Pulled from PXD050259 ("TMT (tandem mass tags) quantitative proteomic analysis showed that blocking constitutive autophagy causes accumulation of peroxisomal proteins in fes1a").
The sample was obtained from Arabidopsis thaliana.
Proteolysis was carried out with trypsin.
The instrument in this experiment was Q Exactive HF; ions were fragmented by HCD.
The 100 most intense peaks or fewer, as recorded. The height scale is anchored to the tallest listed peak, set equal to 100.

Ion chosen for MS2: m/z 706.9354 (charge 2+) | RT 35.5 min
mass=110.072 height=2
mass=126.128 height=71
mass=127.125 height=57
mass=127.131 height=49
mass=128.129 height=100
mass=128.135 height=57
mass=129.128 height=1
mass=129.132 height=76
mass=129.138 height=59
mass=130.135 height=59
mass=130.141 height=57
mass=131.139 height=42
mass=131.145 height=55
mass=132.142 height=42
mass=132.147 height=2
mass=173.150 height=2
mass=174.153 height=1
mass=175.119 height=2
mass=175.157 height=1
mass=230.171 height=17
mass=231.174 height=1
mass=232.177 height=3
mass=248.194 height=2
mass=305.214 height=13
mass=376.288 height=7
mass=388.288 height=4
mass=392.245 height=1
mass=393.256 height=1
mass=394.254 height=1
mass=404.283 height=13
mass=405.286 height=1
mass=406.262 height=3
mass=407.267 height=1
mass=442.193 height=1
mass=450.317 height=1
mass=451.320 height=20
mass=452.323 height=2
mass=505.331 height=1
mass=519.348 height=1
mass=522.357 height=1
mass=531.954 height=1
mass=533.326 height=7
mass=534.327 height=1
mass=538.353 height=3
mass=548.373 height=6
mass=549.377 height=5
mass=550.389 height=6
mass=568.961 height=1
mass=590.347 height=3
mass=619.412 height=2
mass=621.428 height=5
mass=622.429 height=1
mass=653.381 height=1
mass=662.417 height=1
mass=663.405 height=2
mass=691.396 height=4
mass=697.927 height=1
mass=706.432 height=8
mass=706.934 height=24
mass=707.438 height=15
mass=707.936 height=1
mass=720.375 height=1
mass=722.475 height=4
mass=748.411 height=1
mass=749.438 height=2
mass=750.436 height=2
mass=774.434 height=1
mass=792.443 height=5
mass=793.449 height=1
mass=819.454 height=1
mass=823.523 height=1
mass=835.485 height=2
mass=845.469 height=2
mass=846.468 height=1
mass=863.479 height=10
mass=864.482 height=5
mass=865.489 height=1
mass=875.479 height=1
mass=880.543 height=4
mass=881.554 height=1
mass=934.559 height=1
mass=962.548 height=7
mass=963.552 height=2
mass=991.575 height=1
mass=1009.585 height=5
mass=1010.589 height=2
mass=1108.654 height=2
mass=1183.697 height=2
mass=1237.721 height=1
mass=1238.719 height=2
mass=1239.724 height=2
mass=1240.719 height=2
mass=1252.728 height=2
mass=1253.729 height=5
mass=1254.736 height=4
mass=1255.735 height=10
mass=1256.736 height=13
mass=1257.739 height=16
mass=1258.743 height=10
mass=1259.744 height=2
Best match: (tmtpro)-VEGTTAVK(tmtpro) (very high)
Modified residues: a TMTpro tag on the N-terminus and a TMTpro tag on K8; Molecular formula: C50[13C]14H111N11[15N]4O19; Theoretical neutral mass: 1411.8532 Da; Error: +2.2 ppm; Share of listed intensity explained: 85%; Bond coverage: 7 of 7; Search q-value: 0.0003; Observed mass: 1411.856 Da
Labelled peaks: 128.129 is tag reporter; 129.132 is tag reporter; 126.128 is tag reporter; 129.138 is tag reporter; 130.135 is tag reporter; 130.141 is tag reporter; 127.125 is tag reporter; 128.135 is tag reporter; 131.145 is tag reporter; 127.131 is tag reporter; 131.139 is tag reporter; 132.142 is tag reporter; 706.934 is parent++; 451.320 is y1; 707.438 is parent++ isotope; 305.214 is whole tag; 404.283 is b1; 863.479 is b6; 533.326 is b2; 962.548 is b7; 376.288 is a1; 550.389 is y2; 792.443 is b5; 864.482 is b6 isotope; 1009.585 is y7; 621.428 is y3; 880.543 is y6; 722.475 is y4; 691.396 is b4; 590.347 is b3; 452.323 is y1 isotope; 845.469 is b6-H2O; 963.552 is b7 isotope; 835.485 is a6; 663.405 is a4; 132.147 is tag reporter; 1010.589 is y7 isotope; 774.434 is b5-H2O; 707.936 is parent++ 2nd isotope; 823.523 is y5; 697.927 is parent-H2O++; 991.575 is y7-H2O; 129.128 is tag reporter; 881.554 is y6 isotope; 793.449 is b5 isotope; 934.559 is a7; 405.286 is b1 isotope; 846.468 is b6-H2O isotope; 622.429 is y3 isotope; 534.327 is b2 isotope; 865.489 is b6 2nd isotope; 505.331 is a2